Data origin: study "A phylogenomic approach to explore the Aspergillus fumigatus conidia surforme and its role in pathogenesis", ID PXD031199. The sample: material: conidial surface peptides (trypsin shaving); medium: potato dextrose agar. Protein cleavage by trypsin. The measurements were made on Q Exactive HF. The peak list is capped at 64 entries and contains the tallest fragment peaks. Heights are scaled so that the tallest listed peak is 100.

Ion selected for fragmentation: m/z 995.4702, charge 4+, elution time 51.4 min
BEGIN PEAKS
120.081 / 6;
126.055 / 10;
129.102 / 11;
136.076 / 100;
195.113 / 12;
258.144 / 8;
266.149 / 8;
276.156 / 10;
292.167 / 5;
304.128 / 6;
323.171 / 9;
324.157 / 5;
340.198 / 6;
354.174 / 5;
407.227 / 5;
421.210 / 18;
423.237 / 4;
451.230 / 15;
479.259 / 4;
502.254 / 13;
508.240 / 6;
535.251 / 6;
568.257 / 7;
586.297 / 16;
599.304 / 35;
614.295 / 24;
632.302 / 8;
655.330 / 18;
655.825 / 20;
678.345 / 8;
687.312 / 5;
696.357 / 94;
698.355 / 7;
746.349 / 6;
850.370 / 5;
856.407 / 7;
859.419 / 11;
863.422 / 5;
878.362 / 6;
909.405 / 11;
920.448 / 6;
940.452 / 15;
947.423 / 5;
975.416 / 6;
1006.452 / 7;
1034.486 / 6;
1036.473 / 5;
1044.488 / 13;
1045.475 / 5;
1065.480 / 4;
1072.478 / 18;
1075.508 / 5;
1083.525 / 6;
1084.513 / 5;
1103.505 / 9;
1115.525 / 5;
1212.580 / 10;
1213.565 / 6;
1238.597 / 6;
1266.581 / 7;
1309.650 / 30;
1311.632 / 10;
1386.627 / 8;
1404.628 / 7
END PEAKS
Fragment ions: y2 276.156, y4 502.254, y5 599.304, y6 696.357, y7 859.419, y9 1044.488, y10 1115.525, y11 1212.580, y12 1309.650, y12 2+ 655.330, y19 2+ 1045.475, b6 479.259, b10 863.422, b11 920.448, b12 1083.525, b15 1404.628, y1-H2O 129.102, y2-H2O 258.144, y6-H2O 678.345, y7-H2O 2+ 421.210, y19-H2O 2+ 1036.473, b12-H2O 1065.480, b15-H2O 1386.627, internal PP 195.113, internal PPA 266.149, internal PPP 292.167, internal PPQ 323.171, internal PPE 324.157, internal PAGQ 354.174, internal PPAGQ 451.230, internal PPPES 508.240, internal PPPQD 535.251, internal PPAGQY 614.295, internal PPPPQD 632.302, immonium Y 136.076
ID: GLGGPPPESAGYYASPPPPPPQDGGYYPPAGQYPPPEEK [90%]
Mods: none; Bond coverage: 15 of 38; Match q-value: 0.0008; Measured neutral mass: 3977.852 Da